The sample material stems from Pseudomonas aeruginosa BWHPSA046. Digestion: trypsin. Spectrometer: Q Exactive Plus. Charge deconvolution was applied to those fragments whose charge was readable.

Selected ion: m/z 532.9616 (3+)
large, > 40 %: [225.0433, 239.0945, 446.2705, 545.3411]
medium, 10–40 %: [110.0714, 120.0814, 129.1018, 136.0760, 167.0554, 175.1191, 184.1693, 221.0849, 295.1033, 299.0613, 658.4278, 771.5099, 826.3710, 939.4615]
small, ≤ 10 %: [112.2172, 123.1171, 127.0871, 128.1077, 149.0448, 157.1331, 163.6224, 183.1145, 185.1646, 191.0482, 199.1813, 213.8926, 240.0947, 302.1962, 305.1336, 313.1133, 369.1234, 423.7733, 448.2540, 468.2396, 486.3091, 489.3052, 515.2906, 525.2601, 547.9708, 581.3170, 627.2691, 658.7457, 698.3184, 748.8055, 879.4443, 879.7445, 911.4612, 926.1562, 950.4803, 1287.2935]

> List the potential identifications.
1. EREPDAQLLVGLTR	confident, 99%

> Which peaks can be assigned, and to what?
| m/z | ion |
|---|---|
| 175.1191 | y1 |
| 305.1336 | b5-H2O^2+ |
| 446.2705 | y4 |
| 545.3411 | y5 |
| 627.2691 | b5 |
| 658.4278 | y6 |
| 698.3184 | b6 |
| 771.5099 | y7 |
| 826.3710 | b7 |
| 911.4612 | a8 |
| 939.4615 | b8 |

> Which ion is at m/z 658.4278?
The ion at m/z 658.4278 is y6, corresponding to the last 6 residues (LVGLTR), charge 1+.